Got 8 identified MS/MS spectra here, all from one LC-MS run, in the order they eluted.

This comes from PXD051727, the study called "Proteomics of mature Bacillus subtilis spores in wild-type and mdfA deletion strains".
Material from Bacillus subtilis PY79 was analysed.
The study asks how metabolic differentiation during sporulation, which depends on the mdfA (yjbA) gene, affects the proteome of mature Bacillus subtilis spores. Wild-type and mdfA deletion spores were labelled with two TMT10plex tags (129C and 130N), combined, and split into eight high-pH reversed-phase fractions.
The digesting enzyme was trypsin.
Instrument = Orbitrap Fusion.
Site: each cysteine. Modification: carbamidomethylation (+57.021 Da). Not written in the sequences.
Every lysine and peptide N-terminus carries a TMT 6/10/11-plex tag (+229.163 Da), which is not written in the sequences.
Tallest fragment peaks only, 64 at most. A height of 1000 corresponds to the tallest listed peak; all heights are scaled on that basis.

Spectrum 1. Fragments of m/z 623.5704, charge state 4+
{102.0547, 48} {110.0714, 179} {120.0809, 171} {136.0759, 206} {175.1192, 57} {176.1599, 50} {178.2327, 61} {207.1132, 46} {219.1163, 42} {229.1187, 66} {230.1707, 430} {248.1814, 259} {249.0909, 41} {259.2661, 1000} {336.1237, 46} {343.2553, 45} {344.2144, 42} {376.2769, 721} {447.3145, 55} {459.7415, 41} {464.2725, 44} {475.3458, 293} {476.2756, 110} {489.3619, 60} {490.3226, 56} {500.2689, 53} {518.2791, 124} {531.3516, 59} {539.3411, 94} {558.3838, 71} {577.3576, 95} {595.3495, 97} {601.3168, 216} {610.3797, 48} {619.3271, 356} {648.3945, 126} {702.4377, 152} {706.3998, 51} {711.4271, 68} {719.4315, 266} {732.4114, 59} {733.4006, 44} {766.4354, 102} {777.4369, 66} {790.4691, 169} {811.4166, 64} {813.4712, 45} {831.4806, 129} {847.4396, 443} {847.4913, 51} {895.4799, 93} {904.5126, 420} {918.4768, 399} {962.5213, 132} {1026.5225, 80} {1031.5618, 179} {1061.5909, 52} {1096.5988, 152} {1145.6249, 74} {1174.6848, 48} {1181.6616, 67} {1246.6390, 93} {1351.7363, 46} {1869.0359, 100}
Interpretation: NSSTIDALSTM(+15.99)VMEGSM(+15.99)VK, fairly confident, 85% / NSSTIDALSTMVM(+15.99)EGSM(+15.99)VK, doubtful, 10%
Same sequence; the site is what is uncertain.
Chemical formula: C97[13C]8H181N23[15N]2O37S3 | Source protein: Glyceraldehyde-3-phosphate dehydrogenase 1 (gapA, P09124)
Identified fragments (best match):
| m/z | ion |
|---|---|
| 102.0547 | E immonium |
| 230.1707 | whole tag |
| 336.1237 | int(STM(+15.99)) |
| 344.2144 | b1 |
| 376.2769 | y1 |
| 475.3458 | y2 |
| 500.2689 | b3-H2O |
| 518.2791 | b3 |
| 558.3838 | y3-CH4SO |
| 601.3168 | b4-H2O |
| 619.3271 | b4 |
| 702.4377 | y5-CH4SO |
| 732.4114 | b5 |
| 766.4354 | y5 |
| 831.4806 | y6-CH4SO |
| 847.4396 | b6 |
| 895.4799 | y6 |
| 918.4768 | b7 |
| 962.5213 | y7-CH4SO |
| 1026.5225 | y7 |
| 1031.5618 | b8 |
| 1061.5909 | y8-CH4SO |

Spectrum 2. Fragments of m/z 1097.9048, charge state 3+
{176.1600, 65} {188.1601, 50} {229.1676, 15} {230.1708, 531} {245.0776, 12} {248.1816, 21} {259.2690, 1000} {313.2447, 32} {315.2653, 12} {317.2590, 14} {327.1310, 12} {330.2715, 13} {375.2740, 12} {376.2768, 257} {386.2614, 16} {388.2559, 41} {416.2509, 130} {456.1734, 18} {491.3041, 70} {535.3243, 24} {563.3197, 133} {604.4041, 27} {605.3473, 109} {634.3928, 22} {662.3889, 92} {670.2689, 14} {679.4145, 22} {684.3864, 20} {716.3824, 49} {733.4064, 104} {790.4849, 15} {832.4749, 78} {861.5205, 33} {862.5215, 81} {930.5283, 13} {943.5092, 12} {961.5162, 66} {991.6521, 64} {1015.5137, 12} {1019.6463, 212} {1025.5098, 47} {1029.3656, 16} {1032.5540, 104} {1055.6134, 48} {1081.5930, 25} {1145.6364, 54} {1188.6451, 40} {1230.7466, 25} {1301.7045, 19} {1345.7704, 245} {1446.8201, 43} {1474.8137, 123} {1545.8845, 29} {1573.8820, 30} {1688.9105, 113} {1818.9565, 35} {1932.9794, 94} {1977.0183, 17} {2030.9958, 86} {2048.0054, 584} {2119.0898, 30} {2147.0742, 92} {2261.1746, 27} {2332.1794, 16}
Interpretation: WFVKPNDEVDEDDVLAEVQNDK, confident, 99%
Chemical formula: C138[13C]12H230N31[15N]3O48 | Source protein: Dihydrolipoyllysine-residue acetyltransferase component of pyruvate dehydrogenase complex (pdhC, P21883)
Identified fragments:
| m/z | ion |
|---|---|
| 230.1708 | whole tag |
| 245.0776 | int(DE) |
| 327.1310 | int(PND) |
| 376.2768 | y1 |
| 388.2559 | a1 |
| 416.2509 | b1 |
| 456.1734 | int(PNDE) |
| 491.3041 | y2 |
| 535.3243 | a2 |
| 563.3197 | b2 |
| 604.4041 | int(FVK) |
| 605.3473 | y3 |
| 634.3928 | a3 |
| 662.3889 | b3 |
| 670.2689 | int(PNDEVD) |
| 684.3864 | int(KPND) |
| 716.3824 | y4-NH3 |
| 733.4064 | y4 |
| 832.4749 | y5 |
| 943.5092 | y6-H2O |
| 961.5162 | y6 |
| 991.6521 | a4 |
| 1019.6463 | b4 |
| 1032.5540 | y7 |
| 1145.6364 | y8 |
| 1230.7466 | b6 |
| 1345.7704 | b7 |
| 1446.8201 | a8 |
| 1474.8137 | b8 |
| 1545.8845 | a9 |
| 1573.8820 | b9 |
| 1688.9105 | b10 |
| 1932.9794 | b12 |
| 2030.9958 | b13-NH3 |
| 2048.0054 | b13 |
| 2119.0898 | a14 |
| 2147.0742 | b14 |

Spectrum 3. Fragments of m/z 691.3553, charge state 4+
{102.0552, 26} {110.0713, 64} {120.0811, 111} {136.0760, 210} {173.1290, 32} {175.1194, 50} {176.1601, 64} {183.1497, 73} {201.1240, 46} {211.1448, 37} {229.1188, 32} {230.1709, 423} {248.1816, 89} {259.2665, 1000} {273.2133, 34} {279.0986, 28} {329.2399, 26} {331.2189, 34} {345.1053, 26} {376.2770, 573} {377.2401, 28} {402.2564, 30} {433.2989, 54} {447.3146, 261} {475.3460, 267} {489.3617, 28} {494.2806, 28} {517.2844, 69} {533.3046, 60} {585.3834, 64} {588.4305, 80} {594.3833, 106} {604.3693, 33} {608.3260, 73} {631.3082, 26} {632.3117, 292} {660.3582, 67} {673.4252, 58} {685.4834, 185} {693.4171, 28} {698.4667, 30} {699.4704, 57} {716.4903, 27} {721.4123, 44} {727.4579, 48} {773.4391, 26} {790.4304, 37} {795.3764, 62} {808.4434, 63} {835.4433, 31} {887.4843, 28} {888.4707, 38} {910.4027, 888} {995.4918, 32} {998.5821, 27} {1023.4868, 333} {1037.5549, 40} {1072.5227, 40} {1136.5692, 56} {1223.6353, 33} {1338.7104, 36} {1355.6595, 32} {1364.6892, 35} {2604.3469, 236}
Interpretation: FPEGINVEFVETVNEQELHFR, fairly confident, 90%
Chemical formula: C123[13C]4H189N30[15N]O38 | Source protein: Diaminopimelate epimerase (dapF, O32114)
Identified fragments:
| m/z | ion |
|---|---|
| 102.0552 | E immonium |
| 110.0713 | H immonium |
| 120.0811 | F immonium |
| 175.1194 | y1 |
| 230.1709 | whole tag |
| 377.2401 | b1 |
| 660.3582 | b4 |
| 773.4391 | b5 |
| 887.4843 | b6 |
| 995.4918 | y16^2 |
| 1072.5227 | y8 |

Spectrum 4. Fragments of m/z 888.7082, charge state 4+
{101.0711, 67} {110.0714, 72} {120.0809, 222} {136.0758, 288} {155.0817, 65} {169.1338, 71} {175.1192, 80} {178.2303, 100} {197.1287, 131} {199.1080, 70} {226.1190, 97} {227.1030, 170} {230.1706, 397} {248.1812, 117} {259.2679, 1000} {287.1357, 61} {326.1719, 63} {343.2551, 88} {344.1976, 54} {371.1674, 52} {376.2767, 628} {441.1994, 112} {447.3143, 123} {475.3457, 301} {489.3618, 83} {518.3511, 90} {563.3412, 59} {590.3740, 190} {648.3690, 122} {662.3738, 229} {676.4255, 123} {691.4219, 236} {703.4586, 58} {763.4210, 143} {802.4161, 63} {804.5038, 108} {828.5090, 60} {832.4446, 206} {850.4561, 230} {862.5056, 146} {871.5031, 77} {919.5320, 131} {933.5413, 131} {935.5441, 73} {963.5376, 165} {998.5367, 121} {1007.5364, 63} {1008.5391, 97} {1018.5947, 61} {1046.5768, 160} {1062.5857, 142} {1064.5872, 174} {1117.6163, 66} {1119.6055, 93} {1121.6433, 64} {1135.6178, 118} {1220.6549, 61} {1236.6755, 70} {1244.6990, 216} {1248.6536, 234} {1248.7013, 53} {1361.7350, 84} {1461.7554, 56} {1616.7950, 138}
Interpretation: LFGNTSITATSETDNYSYIPEVDLTDVK, fairly confident, 90%
Chemical formula: C152[13C]8H249N33[15N]2O55 | Source protein: Phosphoserine aminotransferase (serC, P80862)
Identified fragments:
| m/z | ion |
|---|---|
| 120.0809 | F immonium |
| 136.0758 | Y immonium |
| 230.1706 | whole tag |
| 326.1719 | int(PEV) |
| 343.2551 | b1 |
| 376.2767 | y1 |
| 441.1994 | int(PEVD) |
| 475.3457 | y2 |
| 590.3740 | y3 |
| 691.4219 | y4 |
| 804.5038 | y5 |
| 832.4446 | b6-NH3 |
| 919.5320 | y6 |
| 1018.5947 | y7 |
| 1046.5768 | b8-NH3 |
| 1117.6163 | b9-NH3 |
| 1244.6990 | y9 |

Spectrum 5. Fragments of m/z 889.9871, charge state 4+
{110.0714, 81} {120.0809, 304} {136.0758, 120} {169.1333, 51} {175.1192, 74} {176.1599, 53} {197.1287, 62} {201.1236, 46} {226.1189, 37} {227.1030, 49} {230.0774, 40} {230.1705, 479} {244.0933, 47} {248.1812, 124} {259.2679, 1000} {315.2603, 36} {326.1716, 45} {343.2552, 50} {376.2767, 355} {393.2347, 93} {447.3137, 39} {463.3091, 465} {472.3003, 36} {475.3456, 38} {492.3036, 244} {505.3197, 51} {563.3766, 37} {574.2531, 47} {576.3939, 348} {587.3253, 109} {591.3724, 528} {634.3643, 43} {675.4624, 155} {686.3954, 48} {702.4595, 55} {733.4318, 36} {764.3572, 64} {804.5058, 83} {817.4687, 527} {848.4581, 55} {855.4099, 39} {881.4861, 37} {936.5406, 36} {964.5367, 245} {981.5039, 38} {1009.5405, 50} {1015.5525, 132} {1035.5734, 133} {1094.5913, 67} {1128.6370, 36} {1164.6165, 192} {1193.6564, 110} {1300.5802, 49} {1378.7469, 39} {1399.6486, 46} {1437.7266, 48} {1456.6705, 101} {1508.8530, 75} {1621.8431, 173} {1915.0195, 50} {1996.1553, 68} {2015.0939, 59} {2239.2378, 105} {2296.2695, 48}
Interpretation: YVVPEFAEITFLKNEGVDNEEVISK, confident, 99%
Chemical formula: C155[13C]12H261N32[15N]3O49 | Source protein: Phenolic acid decarboxylase PadC (padC, O07006)
Identified fragments:
| m/z | ion |
|---|---|
| 120.0809 | F immonium |
| 136.0758 | Y immonium |
| 169.1333 | int(VP-CO) |
| 197.1287 | int(VP) |
| 201.1236 | int(IS) |
| 227.1030 | int(PE) |
| 230.0774 | int(DN) |
| 230.1705 | whole tag |
| 244.0933 | int(NE) |
| 326.1716 | int(VPE) |
| 376.2767 | y1 |
| 393.2347 | b1 |
| 463.3091 | y2 |
| 492.3036 | b2 |
| 563.3766 | a3 |
| 574.2531 | int(PEFAE) |
| 576.3939 | y3 |
| 591.3724 | b3 |
| 675.4624 | y4 |
| 804.5058 | y5 |
| 817.4687 | b5 |
| 936.5406 | a6 |
| 964.5367 | b6 |
| 1035.5734 | b7 |
| 1164.6165 | b8 |
| 1378.7469 | b10 |
| 1996.1553 | b13 |
| 2239.2378 | b15 |
| 2296.2695 | b16 |

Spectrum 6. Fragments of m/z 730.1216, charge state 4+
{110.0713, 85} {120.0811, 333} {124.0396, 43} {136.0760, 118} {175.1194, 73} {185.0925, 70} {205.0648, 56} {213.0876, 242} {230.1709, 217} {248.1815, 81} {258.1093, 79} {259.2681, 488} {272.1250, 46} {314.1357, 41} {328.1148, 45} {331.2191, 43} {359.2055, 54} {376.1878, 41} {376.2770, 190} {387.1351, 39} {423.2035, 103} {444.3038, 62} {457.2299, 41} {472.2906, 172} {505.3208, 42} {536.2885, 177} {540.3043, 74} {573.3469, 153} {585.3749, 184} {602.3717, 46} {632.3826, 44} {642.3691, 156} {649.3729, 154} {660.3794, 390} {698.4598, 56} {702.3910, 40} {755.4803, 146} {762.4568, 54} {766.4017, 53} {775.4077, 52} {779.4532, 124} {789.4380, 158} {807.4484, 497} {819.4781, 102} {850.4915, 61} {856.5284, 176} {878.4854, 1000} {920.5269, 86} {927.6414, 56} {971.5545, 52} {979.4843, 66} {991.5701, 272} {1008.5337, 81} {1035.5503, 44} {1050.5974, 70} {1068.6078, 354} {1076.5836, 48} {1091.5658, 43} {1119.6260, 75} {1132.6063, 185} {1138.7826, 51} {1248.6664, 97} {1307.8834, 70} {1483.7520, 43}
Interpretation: TIESFAIQEAGM(+15.99)FDPDTGLLLM(+15.99)TR, confident, 99%
Chemical formula: C125[13C]4H206N29[15N]O42S2 | Source protein: Uncharacterized protein YozO (yozO, O31847)
Identified fragments:
| m/z | ion |
|---|---|
| 120.0811 | F immonium |
| 175.1194 | y1 |
| 185.0925 | int(DP-CO) |
| 205.0648 | int(GM(+15.99)) |
| 213.0876 | int(DP) |
| 230.1709 | whole tag |
| 258.1093 | int(QE) |
| 314.1357 | int(PDT) |
| 328.1148 | int(DPD) |
| 331.2191 | b1 |
| 359.2055 | y3-CH4SO |
| 423.2035 | y3 |
| 444.3038 | b2 |
| 472.2906 | y4-CH4SO |
| 536.2885 | y4 |
| 573.3469 | b3 |
| 585.3749 | y5-CH4SO |
| 632.3826 | a4 |
| 642.3691 | b4-H2O |
| 649.3729 | y5 |
| 660.3794 | b4 |
| 698.4598 | y6-CH4SO |
| 755.4803 | y7-CH4SO |
| 762.4568 | y6 |
| 779.4532 | a5 |
| 789.4380 | b5-H2O |
| 807.4484 | b5 |
| 819.4781 | y7 |
| 850.4915 | a6 |
| 856.5284 | y8-CH4SO |
| 878.4854 | b6 |
| 920.5269 | y8 |
| 971.5545 | y9-CH4SO |
| 991.5701 | b7 |
| 1035.5503 | y9 |
| 1068.6078 | y10-CH4SO |
| 1119.6260 | b8 |
| 1132.6063 | y10 |
| 1248.6664 | b9 |

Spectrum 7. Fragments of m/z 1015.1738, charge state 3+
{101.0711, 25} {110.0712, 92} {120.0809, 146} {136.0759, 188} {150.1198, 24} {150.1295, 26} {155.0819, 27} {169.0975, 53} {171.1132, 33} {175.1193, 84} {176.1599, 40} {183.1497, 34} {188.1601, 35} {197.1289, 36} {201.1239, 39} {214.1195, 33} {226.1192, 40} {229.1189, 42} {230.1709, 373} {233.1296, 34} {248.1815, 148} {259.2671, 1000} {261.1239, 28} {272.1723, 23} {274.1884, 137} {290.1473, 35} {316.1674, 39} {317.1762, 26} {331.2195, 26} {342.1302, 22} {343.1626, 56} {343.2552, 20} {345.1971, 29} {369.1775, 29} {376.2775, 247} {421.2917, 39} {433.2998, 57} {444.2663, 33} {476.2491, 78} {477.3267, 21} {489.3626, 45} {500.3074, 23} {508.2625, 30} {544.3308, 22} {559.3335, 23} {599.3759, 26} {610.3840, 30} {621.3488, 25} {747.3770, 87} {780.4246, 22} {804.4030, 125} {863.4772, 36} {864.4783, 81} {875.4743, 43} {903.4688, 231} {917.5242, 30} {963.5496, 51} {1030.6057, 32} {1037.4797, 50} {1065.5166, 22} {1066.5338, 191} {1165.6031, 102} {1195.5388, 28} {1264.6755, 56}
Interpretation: VDSTDGVYVVPAFVGLGTPYWDSDVR, fairly confident, 90%
Chemical formula: C137[13C]4H208N31[15N]O43 | Source protein: Glycerol kinase (glpK, P18157)
Identified fragments:
| m/z | ion |
|---|---|
| 120.0809 | F immonium |
| 136.0759 | Y immonium |
| 175.1193 | y1 |
| 230.1709 | whole tag |
| 274.1884 | y2 |
| 316.1674 | int(PAF) |
| 444.2663 | b2 |
| 476.2491 | y4 |
| 747.3770 | b5 |
| 804.4030 | b6 |
| 875.4743 | a7 |
| 903.4688 | b7 |
| 1037.4797 | y8 |
| 1066.5338 | b8 |
| 1165.6031 | b9 |
| 1195.5388 | y10 |
| 1264.6755 | b10 |

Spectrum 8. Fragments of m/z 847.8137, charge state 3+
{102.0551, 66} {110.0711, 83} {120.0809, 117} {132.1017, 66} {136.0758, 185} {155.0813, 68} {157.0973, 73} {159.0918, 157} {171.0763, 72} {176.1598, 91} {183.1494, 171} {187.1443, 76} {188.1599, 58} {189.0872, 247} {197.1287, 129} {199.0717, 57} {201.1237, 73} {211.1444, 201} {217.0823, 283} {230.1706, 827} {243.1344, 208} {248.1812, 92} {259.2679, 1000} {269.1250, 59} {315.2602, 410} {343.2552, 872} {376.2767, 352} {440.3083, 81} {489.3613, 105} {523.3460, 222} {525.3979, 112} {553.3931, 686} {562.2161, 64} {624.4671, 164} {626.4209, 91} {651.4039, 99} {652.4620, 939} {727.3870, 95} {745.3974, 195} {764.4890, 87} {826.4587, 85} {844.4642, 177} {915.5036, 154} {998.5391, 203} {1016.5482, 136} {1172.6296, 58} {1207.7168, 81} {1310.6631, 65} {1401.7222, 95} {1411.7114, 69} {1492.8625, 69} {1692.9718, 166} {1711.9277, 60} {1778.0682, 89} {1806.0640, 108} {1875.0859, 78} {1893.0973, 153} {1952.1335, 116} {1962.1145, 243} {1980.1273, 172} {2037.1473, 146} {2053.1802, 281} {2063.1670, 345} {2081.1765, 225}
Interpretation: LPLVPLTEDERLSLSSTISEL, confident, 99%
Chemical formula: C110[13C]4H194N25[15N]O38 | Source protein: 4-hydroxy-tetrahydrodipicolinate synthase (dapA, Q04796)
Identified fragments:
| m/z | ion |
|---|---|
| 102.0551 | E immonium |
| 132.1017 | y1 |
| 171.0763 | int(ST-H2O) |
| 183.1494 | int(PL-CO) |
| 189.0872 | int(ST) |
| 197.1287 | int(VP) |
| 199.0717 | int(SE-H2O) |
| 201.1237 | int(LS) |
| 211.1444 | int(PL) |
| 217.0823 | int(SE) |
| 230.1706 | whole tag |
| 243.1344 | y2-H2O |
| 315.2602 | a1 |
| 343.2552 | b1 |
| 440.3083 | b2 |
| 525.3979 | a3 |
| 553.3931 | b3 |
| 624.4671 | a4 |
| 652.4620 | b4 |
| 1207.7168 | b9 |
| 1492.8625 | b11 |
| 1692.9718 | b13 |
| 1778.0682 | a14 |
| 1806.0640 | b14 |
| 1875.0859 | b15-H2O |
| 1893.0973 | b15 |
| 1952.1335 | a16 |
| 1962.1145 | b16-H2O |
| 1980.1273 | b16 |
| 2053.1802 | a17 |
| 2063.1670 | b17-H2O |
| 2081.1765 | b17 |
Probable co-eluting peptide: VEEGTVATVGQTIITFDAPGYEDLQFK [z=4] - y1 376.2767, y2 523.3460, y3 651.4039, b5 745.3974, y4 764.4890, b6 844.4642, b7 915.5036, b8 1016.5482